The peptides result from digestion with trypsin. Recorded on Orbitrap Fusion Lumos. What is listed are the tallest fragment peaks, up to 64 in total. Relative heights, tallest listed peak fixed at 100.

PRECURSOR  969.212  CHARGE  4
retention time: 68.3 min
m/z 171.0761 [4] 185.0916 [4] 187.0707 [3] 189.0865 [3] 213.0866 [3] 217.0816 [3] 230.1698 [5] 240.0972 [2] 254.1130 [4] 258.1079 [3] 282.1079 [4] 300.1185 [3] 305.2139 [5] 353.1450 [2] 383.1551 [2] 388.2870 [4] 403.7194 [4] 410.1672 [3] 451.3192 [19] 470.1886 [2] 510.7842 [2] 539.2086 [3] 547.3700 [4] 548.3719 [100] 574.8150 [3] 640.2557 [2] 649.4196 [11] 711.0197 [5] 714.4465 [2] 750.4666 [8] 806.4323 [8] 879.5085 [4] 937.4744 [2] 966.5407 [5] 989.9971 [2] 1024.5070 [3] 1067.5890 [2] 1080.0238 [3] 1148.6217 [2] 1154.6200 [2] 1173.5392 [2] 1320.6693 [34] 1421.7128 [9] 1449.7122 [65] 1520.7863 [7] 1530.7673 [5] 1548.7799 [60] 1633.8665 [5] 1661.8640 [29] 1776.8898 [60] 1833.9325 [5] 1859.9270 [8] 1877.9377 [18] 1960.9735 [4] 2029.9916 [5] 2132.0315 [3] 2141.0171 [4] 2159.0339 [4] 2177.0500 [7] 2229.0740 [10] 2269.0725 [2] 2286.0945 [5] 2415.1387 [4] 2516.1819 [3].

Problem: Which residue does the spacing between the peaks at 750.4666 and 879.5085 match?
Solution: Delta = 129.0419; match: glutamate (E) (residue mass 129.0426).

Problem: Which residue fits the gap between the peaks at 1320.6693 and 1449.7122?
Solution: Gap of 129.0429 observed, consistent with residue mass 129.0426 for glutamate (E).

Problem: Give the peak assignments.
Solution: int TS-H2O 171.0761 | int GE 187.0707 | int TS 189.0865 | int TD 217.0816 | int EAG-H2O 240.0972 | int EAG 258.1079 | intact tag 305.2139 | b4++ 403.7194 | y1 451.3192 | b6++ 510.7842 | y2 548.3719 | b7++ 574.8150 | y3 649.4196 | y4 750.4666 | b4 806.4323 | y5 879.5085 | y6 966.5407 | b15++ 989.9971 | b16-H3PO4++ 1024.5070 | y7 1067.5890 | b7 1148.6217 | y8 1154.6200 | b18++ 1173.5392 | b9 1320.6693 | a10 1421.7128 | b10 1449.7122 | a11 1520.7863 | b11-H2O 1530.7673 | b11 1548.7799 | a12 1633.8665 | b12 1661.8640 | b13 1776.8898 | b14-H2O 1859.9270 | b14 1877.9377 | b15-H2O 1960.9735 | b17-H3PO4 2177.0500

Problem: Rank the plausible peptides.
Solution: [TMTpro]-ERTDLTQGDEVIDTTS[Phospho]EAGETSSTSETTPK[TMTpro] (confidence 90%); alternatively [TMTpro]-ERTDLTQGDEVIDTT[Phospho]SEAGETSSTSETTPK[TMTpro] (confidence 5%)
The peaks do not settle the modification site.

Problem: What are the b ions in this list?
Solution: b4, b6, b7, b9, b10, b11, b12, b13, b14, b15 and b18.